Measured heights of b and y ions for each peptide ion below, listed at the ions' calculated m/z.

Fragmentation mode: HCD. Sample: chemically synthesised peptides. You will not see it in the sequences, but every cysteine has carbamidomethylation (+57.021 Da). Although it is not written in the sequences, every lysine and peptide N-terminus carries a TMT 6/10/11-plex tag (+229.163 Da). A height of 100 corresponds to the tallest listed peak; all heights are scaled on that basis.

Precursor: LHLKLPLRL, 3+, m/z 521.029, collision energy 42
132.102	19	y1
240.660	9	b2++
288.203	7	y2
297.202	7	b3++
343.254	100	b1
401.287	2	y3
475.831	72	b4++
480.313	51	b2
484.845	21	y6++
498.340	35	y4
532.373	60	b5++
541.387	17	y7++
580.900	5	b6++
593.397	14	b3
609.916	57	y8++
611.424	17	y5
637.442	24	b7++
968.682	7	y6
1081.766	7	y7

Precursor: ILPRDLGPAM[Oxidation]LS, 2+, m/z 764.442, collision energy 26
219.134	4	y2
343.254	39	b1
366.169	5	y3
456.338	37	b2
469.305	3	b6++
497.816	5	b7++
534.259	6	y5
546.342	3	b8++
581.861	10	b9++
591.281	6	y6
655.379	57	b10++
704.365	27	y7
709.492	3	b4
711.921	100	b11++
824.519	28	b5
937.603	4	b6
994.625	3	b7
1072.546	14	y10
1162.715	4	b9
1185.630	13	y11
1309.750	2	b10

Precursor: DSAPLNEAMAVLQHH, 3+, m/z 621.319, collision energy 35
156.077	70	y1
293.136	18	y2
345.197	10	b1
418.216	5	y7++
421.194	7	y3
432.229	8	b2
503.266	100	b3
534.278	20	y4
600.319	7	b4
633.347	19	y5
680.346	6	y12++
704.384	23	y6
713.403	55	b5
827.446	22	b6
835.424	18	y7
906.461	9	y8
956.489	8	b7
1027.526	10	b8

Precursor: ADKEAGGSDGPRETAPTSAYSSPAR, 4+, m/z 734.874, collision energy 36
175.119	7	y1
343.209	2	y3
387.250	1	b3++
416.234	8	b2
430.241	1	y4
451.771	7	b4++
487.290	3	b5++
515.800	1	b6++
517.273	3	y5
518.757	2	y10++
533.955	4	b12+++
544.311	1	b7++
576.969	3	b13+++
587.827	3	b8++
634.330	3	b15+++
645.341	100	b9++
673.851	6	b10++
680.336	4	y6
700.364	3	b17+++
729.375	6	b18+++
747.371	5	y14++
751.373	1	y7
753.054	9	b19+++
807.408	5	b20+++
824.408	100	y16++
836.419	3	b21+++
838.405	4	y8
841.088	10	y23+++
879.430	3	y24+++
921.459	4	b24+++
939.453	3	y9
982.459	2	y20++
1017.977	5	y21++
1036.506	9	y10
1050.042	1	b17++
1082.499	1	y22++
1107.543	1	y11
1129.077	3	b19++
1208.591	3	y12
1337.633	1	y13

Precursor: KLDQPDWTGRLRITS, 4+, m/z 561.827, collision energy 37
106.050	3	y1
207.098	5	y2
294.218	8	b1++
350.760	5	b2++
401.748	2	y7++
408.273	94	b3++
472.302	36	b4++
476.283	2	y4
520.829	3	b5++
545.312	88	y9++
552.647	3	b10+++
578.342	100	b6++
589.367	6	y5
602.825	2	y10++
651.352	8	y11++
671.382	3	b7++
715.381	17	y12++
772.894	3	y13++
815.539	2	b3

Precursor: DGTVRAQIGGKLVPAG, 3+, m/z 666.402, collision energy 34
147.076	2	y2
244.129	100	y3
343.198	9	y4
345.197	61	b1
379.722	17	b5++
415.240	4	b6++
479.269	11	b7++
503.266	15	b3
535.811	4	b8++
602.335	20	b4
771.462	15	b11++
827.004	22	y15++
828.004	37	b12++
877.538	26	b13++
927.582	7	y8
1040.667	4	y9

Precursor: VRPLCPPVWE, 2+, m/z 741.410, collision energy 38
148.060	1	y1
329.239	3	b1
334.140	17	y2
428.257	25	b5++
476.784	100	b6++
485.340	6	b2
525.310	65	b7++
530.261	3	y4
574.844	41	b8++
627.314	19	y5
667.884	7	b9++
695.477	3	b4
855.507	6	b5
1049.613	1	b7
1148.681	13	b8

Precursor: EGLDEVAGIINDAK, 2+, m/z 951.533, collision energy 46
359.213	52	b1
376.276	33	y1
416.234	46	b2
447.313	61	y2
529.318	20	b3
562.340	8	y3
644.345	100	b4
676.383	9	y4
773.388	54	b5
789.467	5	y5
872.456	16	b6
943.493	12	b7
959.572	2	y7
1000.515	17	b8
1030.609	2	y8
1113.599	2	b9

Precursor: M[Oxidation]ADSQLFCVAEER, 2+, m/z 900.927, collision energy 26
175.119	63	y1
304.162	100	y2
377.206	40	b1
433.204	11	y3
448.243	14	b2
504.241	18	y4
563.270	96	b3
603.310	8	y5
650.302	7	b4
763.340	22	y6
778.360	14	b5
891.444	27	b6
910.409	29	y7
1023.493	13	y8
1038.513	15	b7
1151.551	10	y9
1198.543	12	b8
1238.583	89	y10
1297.612	9	b9
1353.610	13	y11
1368.649	6	b10
1424.647	19	y12
1497.692	10	b11

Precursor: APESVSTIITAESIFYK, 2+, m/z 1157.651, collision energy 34
301.207	100	b1
376.276	53	y1
398.260	4	b2
527.303	28	b3
539.339	45	y2
614.335	29	b4
686.407	63	y3
713.403	31	b5
799.492	15	y4
800.435	16	b6
801.453	5	y12++
886.524	35	y5
901.483	28	b7
1007.551	10	y16++
1014.567	37	b8
1015.566	28	y6
1086.603	22	y7
1127.651	31	b9
1187.651	43	y8
1228.699	11	b10
1299.736	6	b11
1300.735	37	y9
1413.819	13	y10
1428.778	11	b12
1514.867	9	y11
1515.810	11	b13
1601.899	17	y12
1628.894	2	b14
1700.967	2	y13
1775.963	4	b15
1787.999	3	y14

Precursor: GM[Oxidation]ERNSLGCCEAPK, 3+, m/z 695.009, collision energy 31
473.328	100	y2
544.366	40	y3
770.331	40	b11++
805.850	40	b12++

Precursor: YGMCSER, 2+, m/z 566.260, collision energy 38
175.119	100	y1
304.162	6	y2
391.194	5	y3
393.234	21	b1
450.255	28	b2
581.295	47	b3
739.286	39	y6
741.326	43	b4
828.358	31	b5
957.401	32	b6